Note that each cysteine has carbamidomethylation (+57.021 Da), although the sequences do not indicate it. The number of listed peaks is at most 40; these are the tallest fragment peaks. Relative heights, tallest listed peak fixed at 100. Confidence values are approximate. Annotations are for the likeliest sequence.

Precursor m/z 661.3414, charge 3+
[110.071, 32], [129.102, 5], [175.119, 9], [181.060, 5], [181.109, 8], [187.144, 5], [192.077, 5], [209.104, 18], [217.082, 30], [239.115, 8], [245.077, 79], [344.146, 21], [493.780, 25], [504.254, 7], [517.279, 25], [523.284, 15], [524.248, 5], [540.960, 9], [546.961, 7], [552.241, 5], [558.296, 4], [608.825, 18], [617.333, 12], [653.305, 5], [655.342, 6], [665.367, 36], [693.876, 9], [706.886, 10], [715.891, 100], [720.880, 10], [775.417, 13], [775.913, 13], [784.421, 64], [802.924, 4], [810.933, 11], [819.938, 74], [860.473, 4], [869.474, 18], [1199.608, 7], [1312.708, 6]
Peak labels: {"y1": 175.119, "y4": 504.254, "y5": 617.333, "y8(2+)": 493.780, "y9(2+)": 558.296, "y10(2+)": 608.825, "y11(2+)": 665.367, "y12(2+)": 715.891, "y13(2+)": 784.421, "y14(2+)": 819.938, "y14(3+)": 546.961, "y15(2+)": 869.474, "b2": 245.077, "b3": 344.146, "b5": 552.241, "y10-NH3": 1199.608, "y11-NH3": 1312.708, "y12-H2O(2+)": 706.886, "y13-H2O(2+)": 775.417, "y13-NH3(2+)": 775.913, "y14-H2O(2+)": 810.933, "y15-H2O(2+)": 860.473, "a2": 217.082, "a5": 524.248, "prec-H2O(3+)": 655.342, "AH-CO internal": 181.109, "AH internal": 209.104, "HT internal": 239.115, "Imm-H": 110.071}
Leading candidate: DEVAHTLTENRVLQNSR (prob. 99%)
Modified residues: none | Chemical formula: C81H136N28O30 | Monoisotopic mass: 1980.9977 Da | Explained intensity: 87% | Bonds covered: 11 of 16 | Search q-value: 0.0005 | From protein: RAC-alpha serine/threonine-protein kinase (AKT1, P31749)

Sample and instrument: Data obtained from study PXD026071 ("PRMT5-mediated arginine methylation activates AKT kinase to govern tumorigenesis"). Sample: Homo sapiens. The study asks whether arginine methylation directly regulates AKT kinase activity and identifies PRMT5-mediated symmetric dimethylation of AKT1 at R391. For mass spectrometry, HA-AKT1 was expressed in HEK293T cells, immunoprecipitated, gel-purified and digested to map the methylation site. Experimental condition: strain: HEK293T; material: cells; genotype: HA-AKT1 overexpression; time: 48 h post transfection; extract: HA immunoprecipitation, AKT1 gel band. The peptides result from digestion with trypsin. Spectra were recorded on Orbitrap Fusion Lumos using HCD fragmentation.